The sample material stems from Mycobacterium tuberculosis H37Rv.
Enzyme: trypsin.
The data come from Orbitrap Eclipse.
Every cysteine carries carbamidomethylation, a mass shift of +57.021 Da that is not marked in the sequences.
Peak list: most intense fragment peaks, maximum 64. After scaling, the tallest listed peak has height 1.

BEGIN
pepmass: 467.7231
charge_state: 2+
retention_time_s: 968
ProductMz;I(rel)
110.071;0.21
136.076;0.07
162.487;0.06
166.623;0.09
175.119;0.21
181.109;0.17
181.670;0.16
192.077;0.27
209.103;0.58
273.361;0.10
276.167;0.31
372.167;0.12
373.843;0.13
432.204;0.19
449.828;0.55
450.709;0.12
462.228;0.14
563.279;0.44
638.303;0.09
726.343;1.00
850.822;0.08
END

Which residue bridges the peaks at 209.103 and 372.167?
The match is tyrosine (Y): gap 163.064, residue mass 163.063.

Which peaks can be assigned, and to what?
| m/z | ion |
|---|---|
| 110.071 | imm. H |
| 136.076 | imm. Y |
| 175.119 | y_1 |
| 181.109 | a_2 |
| 209.103 | b_2 |
| 276.167 | y_2 |
| 372.167 | b_3 |
| 432.204 | y_7++ |
| 462.228 | y_4 |
| 563.279 | y_5 |
| 726.343 | y_6 |

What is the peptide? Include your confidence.
1. AHYTGETR (99%)